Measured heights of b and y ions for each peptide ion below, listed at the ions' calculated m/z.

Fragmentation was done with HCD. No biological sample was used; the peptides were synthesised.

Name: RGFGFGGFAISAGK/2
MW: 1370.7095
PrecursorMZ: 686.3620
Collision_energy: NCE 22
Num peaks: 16
147.113 35 y1
204.134 80 y2
275.171 47 y3
362.203 89 y4
449.222 28 b9^2+
475.287 23 y5
549.280 7 b11^2+
613.309 8 b13^2+
826.399 22 b8
897.437 52 b9
1010.521 100 b10
1011.526 29 y11
1097.553 51 b11
1168.590 68 b12
1215.616 9 y13
1225.611 42 b13

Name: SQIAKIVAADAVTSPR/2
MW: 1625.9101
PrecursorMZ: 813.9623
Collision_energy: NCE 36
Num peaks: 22
175.119 4 y1
216.098 100 b2
272.172 8 y2
329.182 41 b3
359.204 5 y3
400.219 16 b4
460.251 2 y4
528.314 3 b5
559.320 4 y5
614.356 2 y12^2+
630.357 47 y6
641.398 14 b6
740.466 4 b7
745.384 9 y7
816.421 19 y8
887.458 45 y9
986.527 76 y10
1068.605 2 b11
1099.611 59 y11
1227.706 24 y12
1298.743 21 y13
1411.827 5 y14

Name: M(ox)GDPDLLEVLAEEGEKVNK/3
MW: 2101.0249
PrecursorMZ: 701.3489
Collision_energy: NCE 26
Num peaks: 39
147.113 2 y1
205.064 29 b2
244.663 1 y4^2+
261.156 4 y2
320.091 40 b3
337.695 1 y6^2+
360.224 2 y3
402.217 1 y7^2+
417.144 1 b4
466.738 2 y8^2+
488.319 2 y4
502.256 3 y9^2+
532.171 1 b5
558.798 4 y10^2+
608.333 3 y11^2+
617.362 1 y5
645.255 3 b6
672.854 9 y12^2+
674.383 4 y6
729.396 13 y13^2+
758.339 3 b7
785.938 5 y14^2+
803.426 4 y7
843.451 3 y15^2+
887.382 6 b8
891.978 100 y16^2+
921.445 1 b17^2+
932.468 7 y8
949.491 10 y17^2+
978.002 12 y18^2+
986.450 5 b9
1003.505 10 y9
1099.534 1 b10
1116.589 6 y10
1170.571 1 b11
1215.658 2 y11
1344.701 2 y12
1457.785 1 y13
1614.720 1 b15

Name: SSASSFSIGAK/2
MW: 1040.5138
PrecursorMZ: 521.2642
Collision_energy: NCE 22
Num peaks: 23
147.113 4 y1
175.071 26 b2
218.150 2 y2
246.108 15 b3
275.171 10 y3
333.140 12 b4
355.198 1 y7^2+
388.255 3 y4
398.714 2 y8^2+
420.173 4 b5
434.232 10 y9^2+
475.287 10 y5
477.748 6 y10^2+
567.241 1 b6
622.356 22 y6
654.273 1 b7
709.388 42 y7
767.357 1 b8
796.420 100 y8
824.378 1 b9
867.457 52 y9
895.416 1 b10
954.489 4 y10

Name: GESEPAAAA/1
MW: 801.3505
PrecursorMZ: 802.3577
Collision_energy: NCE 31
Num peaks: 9
161.092 3 y2
187.071 11 b2
232.129 11 y3
274.103 9 b3
400.219 100 y5
403.146 6 b4
571.236 6 b6
642.273 19 b7
713.310 9 b8

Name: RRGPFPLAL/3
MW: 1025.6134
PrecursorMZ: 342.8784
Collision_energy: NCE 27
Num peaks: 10
132.102 59 y1
203.139 10 y2
234.146 3 b4^2+
307.680 62 b5^2+
356.206 61 b6^2+
412.748 100 b7^2+
448.267 45 b8^2+
614.352 5 b5
711.405 5 b6
824.489 6 b7

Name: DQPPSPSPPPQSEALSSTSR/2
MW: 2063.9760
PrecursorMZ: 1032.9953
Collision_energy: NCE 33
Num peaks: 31
175.119 1 y1
244.093 8 b2
262.151 1 y2
341.146 2 b3
363.199 1 y3
438.198 1 b4
450.231 1 y4
525.230 1 b5
537.263 2 y5
581.789 1 y11^2+
622.283 1 b6
630.315 3 y12^2+
650.347 1 y6
678.841 16 y13^2+
709.315 1 b7
721.384 2 y7
770.884 2 y15^2+
806.368 1 b8
814.400 2 y16^2+
850.427 1 y8
862.926 3 y17^2+
911.453 100 y18^2+
937.458 1 y9
1065.517 1 y10
1162.570 2 y11
1259.623 4 y12
1356.675 12 y13
1443.707 1 y14
1540.760 6 y15
1627.792 1 y16
1724.845 2 y17

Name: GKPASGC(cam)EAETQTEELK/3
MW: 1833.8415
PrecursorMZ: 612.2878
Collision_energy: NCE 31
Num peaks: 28
147.113 27 y1
186.124 84 b2
260.197 34 y2
329.652 4 b7^2+
354.214 6 b4
374.198 6 y6^2+
389.239 17 y3
394.174 9 b8^2+
424.722 14 y7^2+
429.692 8 b9^2+
441.246 8 b5
494.214 6 b10^2+
498.267 7 b6
518.282 22 y4
544.737 4 b11^2+
619.330 87 y5
658.298 19 b7
747.388 44 y6
787.340 34 b8
788.333 15 b15^2+
825.370 27 y15^2+
848.436 100 y7
858.377 35 b9
977.479 52 y8
987.420 22 b10
1048.516 25 y9
1088.468 5 b11
1177.558 5 y10

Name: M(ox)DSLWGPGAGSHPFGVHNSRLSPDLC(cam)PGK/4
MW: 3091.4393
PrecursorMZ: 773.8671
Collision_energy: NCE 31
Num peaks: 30
147.113 18 y1
204.134 14 y2
263.070 77 b2
301.187 100 y3
350.102 39 b3
461.218 8 y4
463.186 9 b4
574.302 21 y5
627.653 5 y17^3+
649.265 9 b5
672.340 5 y12^2+
673.339 5 y18^3+
721.357 11 y20^3+
740.870 10 y13^2+
764.043 10 y22^3+
786.381 9 y7
796.394 63 y23^3+
815.401 90 y24^3+
818.915 7 y15^2+
877.428 38 y25^3+
878.084 47 b25^3+
915.122 10 y26^3+
931.427 4 b26^3+
940.975 60 y17^2+
1009.505 8 y18^2+
1081.532 15 y20^2+
1117.050 6 y21^2+
1145.561 4 y22^2+
1194.087 4 y23^2+
1222.598 5 y24^2+

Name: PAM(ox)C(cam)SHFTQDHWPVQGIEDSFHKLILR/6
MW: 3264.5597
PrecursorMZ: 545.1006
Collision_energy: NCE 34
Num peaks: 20
169.097 49 b2
175.119 59 y1
288.203 28 y2
390.266 44 y6^2+
401.287 18 y3
505.536 38 b12^3+
507.316 26 y8^2+
514.371 49 y4
537.887 53 b13^3+
564.830 66 y9^2+
570.910 35 b14^3+
596.232 12 b10^2+
629.351 100 y10^2+
632.603 20 b16^3+
642.466 49 y5
664.761 50 b11^2+
714.404 29 y12^2+
757.801 40 b12^2+
779.525 30 y6
855.861 17 b14^2+

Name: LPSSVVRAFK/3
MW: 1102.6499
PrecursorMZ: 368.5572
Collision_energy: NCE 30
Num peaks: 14
147.113 75 y1
211.144 21 b2
261.163 11 y4^2+
294.181 28 y2
360.232 7 y6^2+
365.218 15 y3
403.748 34 y7^2+
447.264 100 y8^2+
495.790 74 y9^2+
521.319 17 y4
620.388 39 y5
719.456 37 y6
806.488 56 y7
893.520 93 y8